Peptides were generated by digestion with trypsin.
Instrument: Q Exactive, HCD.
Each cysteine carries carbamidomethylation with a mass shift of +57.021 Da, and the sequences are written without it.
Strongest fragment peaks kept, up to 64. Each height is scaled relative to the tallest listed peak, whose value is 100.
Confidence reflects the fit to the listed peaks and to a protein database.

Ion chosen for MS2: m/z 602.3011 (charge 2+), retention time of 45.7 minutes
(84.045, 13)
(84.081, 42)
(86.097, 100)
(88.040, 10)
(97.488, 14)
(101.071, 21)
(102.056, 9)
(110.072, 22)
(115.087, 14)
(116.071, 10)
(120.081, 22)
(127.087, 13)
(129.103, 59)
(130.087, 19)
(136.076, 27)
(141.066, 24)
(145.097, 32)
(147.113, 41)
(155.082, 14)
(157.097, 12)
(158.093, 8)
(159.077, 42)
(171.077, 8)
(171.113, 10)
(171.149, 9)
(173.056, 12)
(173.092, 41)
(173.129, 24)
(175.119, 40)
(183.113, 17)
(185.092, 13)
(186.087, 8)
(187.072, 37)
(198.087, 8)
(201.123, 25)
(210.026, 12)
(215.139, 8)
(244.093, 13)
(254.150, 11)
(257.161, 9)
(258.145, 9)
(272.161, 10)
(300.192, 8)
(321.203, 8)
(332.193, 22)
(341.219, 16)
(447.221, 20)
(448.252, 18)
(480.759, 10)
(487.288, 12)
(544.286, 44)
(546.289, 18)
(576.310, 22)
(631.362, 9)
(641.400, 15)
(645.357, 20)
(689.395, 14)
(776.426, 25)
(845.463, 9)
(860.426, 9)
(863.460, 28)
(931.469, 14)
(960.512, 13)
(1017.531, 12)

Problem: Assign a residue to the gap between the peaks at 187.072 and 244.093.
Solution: Gap: 57.021 | Match: glycine (G) | Residue mass: 57.021

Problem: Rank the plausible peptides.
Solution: ADGDSLVVDGQK 99%

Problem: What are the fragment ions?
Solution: 147.113 y1+, 332.193 y3+, 447.221 y4+, 546.289 y5+, 645.357 y6+, 480.759 y9++, 1017.531 y10+, 187.072 b2+, 244.093 b3+, 129.103 y1-H2O+, 130.087 y1-NH3+, 257.161 y2-H2O+, 258.145 y2-NH3+, 159.077 a2+, 300.192 int(SLV), 84.045 imm Q-NH3, 84.081 imm K-NH3, 86.097 imm L/I, 88.040 imm D, 101.071 imm Q

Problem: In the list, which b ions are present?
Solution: b2 and b3.

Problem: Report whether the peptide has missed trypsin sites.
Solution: No site was missed.